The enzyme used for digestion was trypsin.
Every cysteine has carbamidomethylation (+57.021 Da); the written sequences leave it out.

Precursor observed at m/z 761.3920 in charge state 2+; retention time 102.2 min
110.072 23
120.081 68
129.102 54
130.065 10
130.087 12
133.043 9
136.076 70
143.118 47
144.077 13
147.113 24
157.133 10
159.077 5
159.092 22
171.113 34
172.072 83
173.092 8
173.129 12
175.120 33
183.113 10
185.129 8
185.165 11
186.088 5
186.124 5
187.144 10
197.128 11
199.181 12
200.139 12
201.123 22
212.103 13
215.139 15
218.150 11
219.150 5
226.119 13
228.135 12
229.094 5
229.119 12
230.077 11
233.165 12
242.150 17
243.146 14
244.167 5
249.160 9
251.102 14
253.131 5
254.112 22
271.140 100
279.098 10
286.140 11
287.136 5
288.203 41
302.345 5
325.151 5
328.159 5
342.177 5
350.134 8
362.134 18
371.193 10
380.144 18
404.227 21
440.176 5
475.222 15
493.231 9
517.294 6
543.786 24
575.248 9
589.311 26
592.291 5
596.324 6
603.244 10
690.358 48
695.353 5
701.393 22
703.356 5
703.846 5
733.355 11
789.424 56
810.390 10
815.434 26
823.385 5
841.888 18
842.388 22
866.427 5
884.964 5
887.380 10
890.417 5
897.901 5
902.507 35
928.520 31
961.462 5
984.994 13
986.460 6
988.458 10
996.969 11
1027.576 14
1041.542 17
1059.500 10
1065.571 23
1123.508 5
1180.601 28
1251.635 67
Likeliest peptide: NGVADYIVTGQWAK
Confidence: confident
Also possible: none
Modified residues: none; Chemical formula: C69H104N18O21; Calculated mass: 1520.7623 Da; Mass error: +4.7 ppm; Share of listed intensity explained: 55%; Order not fixed by the main ion series: N1-G2, G10-Q11
Peak annotations:
* 129.10 = y1-H2O
* 130.09 = y1-NH3
* 136.08 = imm(Y)
* 143.12 = internal VA-CO
* 144.08 = a2
* 147.11 = y1
* 159.08 = internal TG
* 159.09 = imm(W)
* 171.11 = internal VA
* 172.07 = b2
* 186.09 = internal GQ
* 200.14 = y2-H2O
* 201.12 = y2-NH3
* 218.15 = y2
* 228.14 = internal GVA
* 243.15 = a3
* 251.10 = internal DY-CO
* 253.13 = b3-H2O
* 254.11 = b3-NH3
* 271.14 = b3
* 279.10 = internal DY
* 286.14 = internal VAD
* 287.14 = internal TGQ
* 325.15 = b4-NH3
* 342.18 = b4
* 350.13 = internal ADY
* 404.23 = y3
* 440.18 = b5-NH3
* 589.31 = y5
* 603.24 = b6-NH3
* 690.36 = y6
* 733.36 = b7
* 789.42 = y7
* 902.51 = y8
* 1065.57 = y9
* 1180.60 = y10
* 1251.64 = y11